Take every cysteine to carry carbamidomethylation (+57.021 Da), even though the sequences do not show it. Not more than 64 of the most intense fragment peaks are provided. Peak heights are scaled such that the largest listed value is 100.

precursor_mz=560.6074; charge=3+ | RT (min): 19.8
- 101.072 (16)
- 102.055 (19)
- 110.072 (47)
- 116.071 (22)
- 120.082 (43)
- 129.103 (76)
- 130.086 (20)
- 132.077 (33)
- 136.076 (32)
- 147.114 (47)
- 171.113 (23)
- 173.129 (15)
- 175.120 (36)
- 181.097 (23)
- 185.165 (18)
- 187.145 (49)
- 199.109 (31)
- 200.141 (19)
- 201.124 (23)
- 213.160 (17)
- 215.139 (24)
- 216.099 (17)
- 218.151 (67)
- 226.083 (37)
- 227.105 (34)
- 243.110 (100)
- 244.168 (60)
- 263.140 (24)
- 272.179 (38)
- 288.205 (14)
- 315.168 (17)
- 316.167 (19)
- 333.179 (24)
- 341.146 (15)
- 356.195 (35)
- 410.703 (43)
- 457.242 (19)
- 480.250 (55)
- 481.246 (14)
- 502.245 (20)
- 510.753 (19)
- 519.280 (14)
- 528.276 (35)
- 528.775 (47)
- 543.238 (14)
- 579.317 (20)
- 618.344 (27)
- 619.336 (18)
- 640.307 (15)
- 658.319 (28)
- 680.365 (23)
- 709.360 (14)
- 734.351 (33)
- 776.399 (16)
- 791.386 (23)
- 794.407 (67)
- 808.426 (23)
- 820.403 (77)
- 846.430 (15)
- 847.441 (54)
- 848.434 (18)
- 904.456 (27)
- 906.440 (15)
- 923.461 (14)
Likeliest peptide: NQVAM(+15.99)NPTNTIFDAK [0.90]
Molecular formula: C71H114N20O25S
Monoisotopic mass: 1678.7985 Da
Error: +1.1 ppm
Source protein: Heat shock-related 70 kDa protein 2 (HSPA2, P54652)
Protein's organism: Homo sapiens
Measured neutral mass: 1678.800 Da
Fragment ions: y1 = 147.11 | y2 = 218.15 | y3 = 333.18 | y4 = 480.25 | y7 = 808.43 | b2 = 243.11 | y1-H2O = 129.10 | y1-NH3 = 130.09 | y2-H2O = 200.14 | y2-NH3 = 201.12 | y3-H2O = 315.17 | b2-NH3 = 226.08 | imm(Q) = 101.07 | imm(F) = 120.08

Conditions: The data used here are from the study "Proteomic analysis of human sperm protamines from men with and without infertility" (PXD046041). Species sampled: Homo sapiens. The sample: material: sperm; extract: acid-extracted protamines, gel bands of protamine 1 and 2. Proteins were digested with trypsin. Data acquired on Orbitrap Fusion Lumos.